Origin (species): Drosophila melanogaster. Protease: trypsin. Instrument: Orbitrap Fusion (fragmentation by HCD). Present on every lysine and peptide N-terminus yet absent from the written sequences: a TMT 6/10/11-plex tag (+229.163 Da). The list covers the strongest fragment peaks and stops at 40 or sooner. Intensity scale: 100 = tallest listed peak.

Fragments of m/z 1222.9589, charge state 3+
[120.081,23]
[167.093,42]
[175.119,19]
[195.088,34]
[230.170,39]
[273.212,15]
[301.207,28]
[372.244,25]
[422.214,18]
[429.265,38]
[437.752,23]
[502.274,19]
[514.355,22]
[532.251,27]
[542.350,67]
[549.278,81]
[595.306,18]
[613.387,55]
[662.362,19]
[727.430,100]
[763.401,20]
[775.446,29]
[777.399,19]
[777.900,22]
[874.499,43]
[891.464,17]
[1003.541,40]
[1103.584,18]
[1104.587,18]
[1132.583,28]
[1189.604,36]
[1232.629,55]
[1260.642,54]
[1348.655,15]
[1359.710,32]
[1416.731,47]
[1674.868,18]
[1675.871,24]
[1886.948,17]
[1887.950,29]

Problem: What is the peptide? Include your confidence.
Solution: {"AAGLANFEEGAVGHINPDLTLDEQAELLPYNR": 0.99}

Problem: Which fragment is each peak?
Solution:
120.081,F immonium
167.093,internal GH-CO
175.119,y1
195.088,internal GH
230.170,intact tag
273.212,a1
301.207,b1
372.244,b2
422.214,internal GHIN
429.265,b3
514.355,a4
532.251,y4-NH3
542.350,b4
549.278,y4
613.387,b5
662.362,y5
727.430,b6
775.446,y6
777.399,b14²⁺
777.900,b14²⁺ isotope
874.499,b7
1003.541,b8
1103.584,y9
1104.587,a9
1132.583,b9
1189.604,b10
1232.629,y10
1260.642,b11
1359.710,b12
1416.731,b13
1674.868,y14
1675.871,y14 isotope
1886.948,y16
1887.950,y16 isotope

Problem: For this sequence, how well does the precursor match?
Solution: From the calculated m/z, 1222.9582, an error of +0.6 ppm follows.

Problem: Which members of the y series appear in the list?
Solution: y1, y4, y5, y6, y9, y10, y14 and y16.

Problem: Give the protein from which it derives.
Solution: PDGF- and VEGF-receptor related, isoform J (Pvr, E1JHB7), residues 895 to 926 (not unique: other genes encoding it, 1).